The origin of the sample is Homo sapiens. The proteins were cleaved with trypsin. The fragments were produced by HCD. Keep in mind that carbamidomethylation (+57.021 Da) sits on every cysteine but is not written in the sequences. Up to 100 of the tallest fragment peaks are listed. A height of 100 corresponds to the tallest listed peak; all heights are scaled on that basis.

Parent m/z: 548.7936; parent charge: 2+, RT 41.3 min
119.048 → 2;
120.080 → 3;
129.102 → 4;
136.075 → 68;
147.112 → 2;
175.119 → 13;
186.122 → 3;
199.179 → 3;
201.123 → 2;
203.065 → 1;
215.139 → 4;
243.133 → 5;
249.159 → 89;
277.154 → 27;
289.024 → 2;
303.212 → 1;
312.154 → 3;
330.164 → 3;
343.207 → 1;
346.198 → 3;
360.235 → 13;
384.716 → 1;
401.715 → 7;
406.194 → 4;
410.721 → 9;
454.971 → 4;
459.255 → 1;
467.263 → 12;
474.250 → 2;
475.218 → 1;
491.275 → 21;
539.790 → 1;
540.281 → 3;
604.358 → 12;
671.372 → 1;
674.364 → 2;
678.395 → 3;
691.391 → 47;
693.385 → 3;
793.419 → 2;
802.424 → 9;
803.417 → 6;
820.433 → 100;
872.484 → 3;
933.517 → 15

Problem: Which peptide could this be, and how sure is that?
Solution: YLESLMGKR
How sure: secure, 99%

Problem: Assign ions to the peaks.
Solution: 136.075 immonium Y, 175.119 y1, 186.122 internal GK, 201.123 internal SL, 215.139 internal LE-CO, 243.133 internal LE, 249.159 a2, 277.154 b2, 303.212 y2, 312.154 internal LES-H2O, 330.164 internal LES, 343.207 y3-NH3, 346.198 y6 2+, 360.235 y3, 401.715 y7-H2O 2+, 406.194 b3, 410.721 y7 2+, 467.263 y8 2+, 474.250 y4-NH3, 475.218 b4-H2O, 491.275 y4, 539.790 precursor-H2O 2+, 540.281 precursor-NH3 2+, 604.358 y5, 674.364 y6-NH3, 691.391 y6, 802.424 y7-H2O, 820.433 y7, 933.517 y8

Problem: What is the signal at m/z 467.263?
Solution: At m/z 467.263: y8 2+, corresponding to the last 8 residues (LESLMGKR), charge 2+.

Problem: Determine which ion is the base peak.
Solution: Assignment for m/z 820.433: y7, i.e. the last 7 residues (ESLMGKR), charge 1+.

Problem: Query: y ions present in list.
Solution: y1, y2, y3, y4, y5, y6, y7 and y8.